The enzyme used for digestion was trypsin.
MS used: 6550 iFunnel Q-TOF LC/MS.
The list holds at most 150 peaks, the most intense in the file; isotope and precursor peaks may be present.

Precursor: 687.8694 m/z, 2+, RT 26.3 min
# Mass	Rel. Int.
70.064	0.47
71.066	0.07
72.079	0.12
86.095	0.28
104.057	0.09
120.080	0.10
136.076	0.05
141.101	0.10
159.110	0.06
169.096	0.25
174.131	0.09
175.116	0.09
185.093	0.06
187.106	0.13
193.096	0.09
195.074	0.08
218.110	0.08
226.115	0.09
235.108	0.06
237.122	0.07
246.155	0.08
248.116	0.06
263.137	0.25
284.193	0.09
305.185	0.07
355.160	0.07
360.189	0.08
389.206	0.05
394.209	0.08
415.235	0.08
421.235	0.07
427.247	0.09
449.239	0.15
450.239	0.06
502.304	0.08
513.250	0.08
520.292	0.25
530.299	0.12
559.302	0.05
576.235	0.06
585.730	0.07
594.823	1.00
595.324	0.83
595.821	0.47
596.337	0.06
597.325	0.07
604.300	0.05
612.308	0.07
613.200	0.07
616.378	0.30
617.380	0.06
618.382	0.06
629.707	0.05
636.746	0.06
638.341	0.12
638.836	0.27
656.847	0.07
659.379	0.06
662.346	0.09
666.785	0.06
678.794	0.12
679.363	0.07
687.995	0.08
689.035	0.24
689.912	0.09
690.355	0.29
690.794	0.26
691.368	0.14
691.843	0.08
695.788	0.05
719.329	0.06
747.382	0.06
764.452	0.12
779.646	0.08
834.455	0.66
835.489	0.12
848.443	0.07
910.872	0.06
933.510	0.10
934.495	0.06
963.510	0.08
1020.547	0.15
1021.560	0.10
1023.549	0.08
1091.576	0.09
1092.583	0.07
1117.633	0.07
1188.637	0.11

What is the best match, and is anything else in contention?
VSPAGEAFGSLIAR
How sure: 99%
Other contenders: none found

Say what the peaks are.
175.116,y1+
246.155,y2+
616.378,y6+
963.510,y9+
1020.547,y10+
1091.576,y11+
1188.637,y12+
594.823,y12++
638.341,y13++
187.106,b2+
612.308,b7+
169.096,b2-H2O+
394.209,b5-H2O+
159.110,a2+
679.363,precursor-NH3++
355.160,internal PAGE
70.064,imm(P)
72.079,imm(V)
86.095,imm(L/I)
120.080,imm(F)
71.066,imm(P) M+1
595.324,y12++ M+1
595.821,y12++ M+2
617.380,y6+ M+1
1021.560,y10+ M+1
1092.583,y11+ M+1

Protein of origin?
Methyltransferase domain-containing protein (PP_3777, Q88GE7), residues 38 to 51.

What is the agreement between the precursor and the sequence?
Since the calculated m/z is 687.8724, the error works out to -4.4 ppm.

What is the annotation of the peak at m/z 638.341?
That peak, m/z 638.341, is y13++: the last 13 residues (SPAGEAFGSLIAR), charge 2+.